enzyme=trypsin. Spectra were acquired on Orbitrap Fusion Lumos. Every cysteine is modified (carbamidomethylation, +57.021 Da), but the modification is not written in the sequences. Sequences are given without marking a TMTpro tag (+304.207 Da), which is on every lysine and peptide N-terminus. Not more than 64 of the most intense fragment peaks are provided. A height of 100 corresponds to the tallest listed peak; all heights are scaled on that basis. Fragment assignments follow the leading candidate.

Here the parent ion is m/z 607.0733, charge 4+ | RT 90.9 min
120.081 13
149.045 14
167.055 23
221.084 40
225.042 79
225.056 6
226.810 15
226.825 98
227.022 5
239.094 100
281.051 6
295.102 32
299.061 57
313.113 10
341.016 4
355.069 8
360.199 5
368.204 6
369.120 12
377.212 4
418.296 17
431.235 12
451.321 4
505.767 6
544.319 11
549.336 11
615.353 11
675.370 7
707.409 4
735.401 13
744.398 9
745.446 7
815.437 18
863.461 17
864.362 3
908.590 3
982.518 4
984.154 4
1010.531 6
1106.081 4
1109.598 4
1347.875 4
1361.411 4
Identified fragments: y3 = 360.20; y4 = 431.24; y5 = 544.32; y6 = 615.35; y7 = 744.40; y8 = 815.44; b1 = 418.30; b2 = 549.34; b4 = 735.40; b5 = 863.46; b6 = 1010.53; b7 = 1109.60; a4 = 707.41; imm. F = 120.08
Candidates, best first:
* LMGEQFVTGETIAEALANAR, probability 0.99
Mods: only the fixed ones | Formula: C99[13C]7H174N26[15N]2O34S | Theoretical neutral mass: 2424.2644 Da | Mass error: -0.1 ppm | Intensity explained: 21% | Cleavages seen: 12 of 19 | Order not fixed by the main ion series: G3-E4, T8-I12, N18-R20